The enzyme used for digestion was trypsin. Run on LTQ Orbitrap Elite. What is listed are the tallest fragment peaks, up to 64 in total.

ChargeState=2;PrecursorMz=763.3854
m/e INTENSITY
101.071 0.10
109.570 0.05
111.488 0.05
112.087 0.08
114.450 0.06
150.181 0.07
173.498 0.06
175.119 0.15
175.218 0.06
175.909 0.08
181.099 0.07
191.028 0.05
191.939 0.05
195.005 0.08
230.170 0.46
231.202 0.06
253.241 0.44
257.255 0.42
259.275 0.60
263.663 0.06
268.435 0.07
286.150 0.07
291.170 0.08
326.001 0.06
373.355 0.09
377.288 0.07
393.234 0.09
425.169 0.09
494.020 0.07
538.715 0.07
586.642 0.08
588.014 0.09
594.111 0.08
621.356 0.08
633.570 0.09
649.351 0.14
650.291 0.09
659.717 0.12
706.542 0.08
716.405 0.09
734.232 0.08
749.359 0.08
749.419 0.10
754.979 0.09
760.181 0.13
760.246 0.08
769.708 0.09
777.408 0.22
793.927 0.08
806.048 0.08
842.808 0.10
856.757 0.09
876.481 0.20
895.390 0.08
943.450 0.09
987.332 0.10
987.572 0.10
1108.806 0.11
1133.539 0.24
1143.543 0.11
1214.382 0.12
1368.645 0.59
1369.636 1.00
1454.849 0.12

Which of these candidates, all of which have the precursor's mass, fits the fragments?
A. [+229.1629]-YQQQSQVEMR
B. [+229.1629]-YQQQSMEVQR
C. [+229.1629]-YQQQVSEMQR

Option C. b and y ions that find a matching peak: 6 for A, 6 for B and 8 for C.

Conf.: 99%
Fragment matches:
230.17 intact tag
1133.54 y9
777.41 b4
876.48 b5
175.12 y1
649.35 b3
749.42 a4
101.07 Q immonium
393.23 b1
650.29 y5
621.36 a3
112.09 R-17 immonium
749.36 y6
286.15 y2-17